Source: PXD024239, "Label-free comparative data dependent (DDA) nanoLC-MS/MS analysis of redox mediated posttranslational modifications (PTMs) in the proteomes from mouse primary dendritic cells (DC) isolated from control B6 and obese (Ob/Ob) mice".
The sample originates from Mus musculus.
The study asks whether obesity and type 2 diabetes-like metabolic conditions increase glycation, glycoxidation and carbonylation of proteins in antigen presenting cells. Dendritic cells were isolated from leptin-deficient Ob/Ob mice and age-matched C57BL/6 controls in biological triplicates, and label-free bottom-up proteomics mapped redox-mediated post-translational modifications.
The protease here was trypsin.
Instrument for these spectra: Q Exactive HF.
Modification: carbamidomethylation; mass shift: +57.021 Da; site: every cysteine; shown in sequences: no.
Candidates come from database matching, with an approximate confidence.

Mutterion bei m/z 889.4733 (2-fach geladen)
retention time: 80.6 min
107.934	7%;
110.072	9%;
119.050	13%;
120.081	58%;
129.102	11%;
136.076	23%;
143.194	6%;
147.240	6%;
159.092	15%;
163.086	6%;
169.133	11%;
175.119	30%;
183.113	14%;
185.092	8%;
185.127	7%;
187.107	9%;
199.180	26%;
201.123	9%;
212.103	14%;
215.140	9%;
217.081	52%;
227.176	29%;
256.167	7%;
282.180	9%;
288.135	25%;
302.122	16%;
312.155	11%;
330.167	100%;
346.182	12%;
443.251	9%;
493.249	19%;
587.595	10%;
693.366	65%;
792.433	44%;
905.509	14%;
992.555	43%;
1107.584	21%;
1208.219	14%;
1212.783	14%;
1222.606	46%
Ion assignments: 120.081 = immonium F | 175.119 = y1 | 183.113 = int. SL-H2O | 187.107 = int. VS | 199.180 = int. LL-CO | 201.123 = int. SL | 217.081 = b2 | 227.176 = int. LL | 312.155 = b3-H2O | 330.167 = b3 | 346.182 = y3 | 443.251 = b4 | 493.249 = y4 | 693.366 = y6 | 792.433 = y7 | 905.509 = y8 | 992.555 = y9 | 1107.584 = y10 | 1222.606 = y11
Candidate: TDLLLDDSLVSLFGNR
Confidence in the match: very high, 99%
PTMs: none | Theoretical neutral mass: 1776.9258 Da | Share of listed intensity explained: 72% | Cleavages seen: 12 of 15 | Taxon: Mus musculus | Measured neutral mass: 1776.932 Da | Peptide ends: one end was not made by the enzyme | Residues the ladder does not order: T1-D2, S11-L12, G14-N15